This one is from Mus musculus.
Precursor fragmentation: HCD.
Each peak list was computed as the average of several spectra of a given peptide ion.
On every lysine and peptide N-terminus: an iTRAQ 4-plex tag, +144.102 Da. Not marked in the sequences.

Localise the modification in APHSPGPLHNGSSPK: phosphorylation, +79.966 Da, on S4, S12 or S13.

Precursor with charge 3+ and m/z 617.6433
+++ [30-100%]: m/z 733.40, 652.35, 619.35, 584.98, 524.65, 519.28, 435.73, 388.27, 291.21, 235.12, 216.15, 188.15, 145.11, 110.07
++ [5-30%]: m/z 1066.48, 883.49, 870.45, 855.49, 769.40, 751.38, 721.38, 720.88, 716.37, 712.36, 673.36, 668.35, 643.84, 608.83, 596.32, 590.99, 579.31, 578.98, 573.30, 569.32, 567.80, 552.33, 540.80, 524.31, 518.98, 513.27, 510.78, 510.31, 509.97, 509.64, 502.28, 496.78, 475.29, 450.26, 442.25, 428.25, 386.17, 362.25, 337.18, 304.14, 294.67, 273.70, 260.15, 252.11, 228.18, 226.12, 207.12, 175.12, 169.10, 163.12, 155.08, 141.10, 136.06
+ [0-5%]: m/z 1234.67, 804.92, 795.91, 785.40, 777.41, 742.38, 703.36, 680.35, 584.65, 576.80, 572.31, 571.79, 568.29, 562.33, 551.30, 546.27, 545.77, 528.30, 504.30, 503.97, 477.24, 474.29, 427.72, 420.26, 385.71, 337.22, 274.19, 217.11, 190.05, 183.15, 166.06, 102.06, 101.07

Ion evidence (y7^2 at 435.73, y5 at 619.35 and y6 at 733.40) fits S4, not S12. The fragment evidence, y7^2 at 435.73, y5 at 619.35 and y6 at 733.40, agrees with S4 but not with S13. Site: S4. Peptide: APHS[Phospho]PGPLHNGSSPK.

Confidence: 99%
Peaks accounted for: y1 = 291.21; y2 = 388.27; y4 = 562.33; y5 = 619.35; y6 = 733.40; y7 = 870.45; y7^2 = 435.73; y9^2 = 540.80; y11 = 1234.67; b1 = 216.15; b3 = 450.26; b6^2 = 386.17; y6-17 = 716.37; y11-18^2 = 608.83; y12-98^2 = 652.35; y13-98^2 = 720.88; y14-98^2 = 769.40; b4-98 = 519.28; b6-98 = 673.36; b6-98^2 = 337.18; b7-98^2 = 385.71; b8-98 = 883.49; b8-98^2 = 442.25; b9-98^2 = 510.78; b10-98^2 = 567.80; b11-98^2 = 596.32; a1 = 188.15; parent-98^3 = 584.98; PG internal = 155.08; PH-28 internal = 207.12; PH internal = 235.12; HN internal = 252.11; PGPLH internal = 502.28; immonium H = 110.07; tag ion = 145.11; y13-98^2 iso1 = 721.38